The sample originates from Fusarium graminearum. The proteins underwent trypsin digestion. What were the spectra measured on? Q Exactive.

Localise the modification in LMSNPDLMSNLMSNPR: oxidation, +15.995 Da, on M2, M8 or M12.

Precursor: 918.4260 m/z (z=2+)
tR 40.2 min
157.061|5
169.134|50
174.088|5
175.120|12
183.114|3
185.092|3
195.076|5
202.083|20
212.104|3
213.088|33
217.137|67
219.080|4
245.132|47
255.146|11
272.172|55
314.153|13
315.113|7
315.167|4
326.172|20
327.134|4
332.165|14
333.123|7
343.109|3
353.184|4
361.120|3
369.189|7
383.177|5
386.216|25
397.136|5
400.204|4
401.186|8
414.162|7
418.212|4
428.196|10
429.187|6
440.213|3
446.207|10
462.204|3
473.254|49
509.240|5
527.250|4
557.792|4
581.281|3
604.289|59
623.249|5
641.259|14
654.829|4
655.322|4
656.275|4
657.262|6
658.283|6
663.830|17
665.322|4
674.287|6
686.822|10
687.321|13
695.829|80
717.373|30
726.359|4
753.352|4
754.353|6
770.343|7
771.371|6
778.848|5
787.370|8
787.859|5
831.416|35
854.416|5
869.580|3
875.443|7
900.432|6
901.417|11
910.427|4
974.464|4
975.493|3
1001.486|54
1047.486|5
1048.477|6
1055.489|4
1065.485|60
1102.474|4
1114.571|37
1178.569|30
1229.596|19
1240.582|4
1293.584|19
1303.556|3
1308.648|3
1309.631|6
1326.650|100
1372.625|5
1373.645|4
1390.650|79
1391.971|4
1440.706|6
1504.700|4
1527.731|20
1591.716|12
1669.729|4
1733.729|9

It sits on M8: LMSNPDLM[Oxidation]SNLMSNPR. Compatible with y(5) at 604.289, y(6) at 717.373 and y(7) at 831.416: M8. Not compatible: M12. y(12)(2+) at 695.829, y(9) at 1065.485 and y(12) at 1390.650 will fit M8 but will not fit M2.

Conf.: 0.99
Explained peaks: 174.088 = int(SN-28), 175.120 = y(1), 185.092 = int(PD-28), 202.083 = int(SN), 212.104 = int(NP), 213.088 = int(PD), 217.137 = a(2), 219.080 = int(MS), 245.132 = b(2), 255.146 = y(2)-17, 272.172 = y(2), 314.153 = b(3)-18, 315.113 = int(MSN-18), 315.167 = int(SNL), 326.172 = int(PDL), 332.165 = b(3), 333.123 = int(MSN), 369.189 = y(3)-17, 386.216 = y(3), 414.162 = int(SNPD), 418.212 = a(4), 428.196 = b(4)-18, 440.213 = int(NPDL), 446.207 = b(4), 462.204 = int(LM[Oxidation]SN), 581.281 = y(10)-17(2+), 604.289 = y(5), 641.259 = b(6)-17, 658.283 = b(6), 663.830 = y(12)-64(2+), 674.287 = int(PDLM[Oxidation]SN), 686.822 = y(12)-18(2+), 687.321 = y(12)-17(2+), 695.829 = y(12)(2+), 717.373 = y(6), 754.353 = b(7)-17, 771.371 = b(7), 787.859 = y(14)-17(2+), 831.416 = y(7), 900.432 = y(8)-18, 901.417 = y(8)-17, 1001.486 = y(9)-64, 1055.489 = b(10)-64, 1065.485 = y(9), 1114.571 = y(10)-64, 1178.569 = y(10), 1229.596 = y(11)-64, 1326.650 = y(12)-64, 1390.650 = y(12), 1504.700 = y(13), 1527.731 = y(14)-64, 1591.716 = y(14)